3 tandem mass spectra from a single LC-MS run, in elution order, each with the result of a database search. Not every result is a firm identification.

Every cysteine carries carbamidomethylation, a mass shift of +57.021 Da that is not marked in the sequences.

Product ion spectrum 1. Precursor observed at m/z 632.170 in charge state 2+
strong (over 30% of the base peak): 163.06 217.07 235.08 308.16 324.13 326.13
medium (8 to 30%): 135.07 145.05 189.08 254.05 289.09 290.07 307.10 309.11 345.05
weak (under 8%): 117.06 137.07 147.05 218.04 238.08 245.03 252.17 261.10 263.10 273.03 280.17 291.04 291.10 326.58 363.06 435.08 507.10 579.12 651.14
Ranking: unidentified
Precursor neutral mass: 1262.325 Da

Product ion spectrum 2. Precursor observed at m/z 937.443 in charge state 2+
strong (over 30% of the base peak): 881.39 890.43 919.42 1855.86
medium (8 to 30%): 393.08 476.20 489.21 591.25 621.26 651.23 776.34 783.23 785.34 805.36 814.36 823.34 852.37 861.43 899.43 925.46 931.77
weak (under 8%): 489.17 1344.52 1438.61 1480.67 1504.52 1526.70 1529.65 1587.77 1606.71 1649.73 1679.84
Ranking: not identified
Precursor neutral mass: 1872.871 Da

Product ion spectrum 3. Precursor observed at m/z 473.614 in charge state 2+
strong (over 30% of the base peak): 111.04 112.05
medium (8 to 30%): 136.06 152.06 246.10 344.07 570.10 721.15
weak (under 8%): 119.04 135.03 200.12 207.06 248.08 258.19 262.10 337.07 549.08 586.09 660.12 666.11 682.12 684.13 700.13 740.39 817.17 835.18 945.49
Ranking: unknown
Precursor neutral mass: 945.213 Da

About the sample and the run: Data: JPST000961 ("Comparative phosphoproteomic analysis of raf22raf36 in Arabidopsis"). The sample was taken from Arabidopsis thaliana. Cleavage enzyme: trypsin. Spectra were acquired on TripleTOF 5600.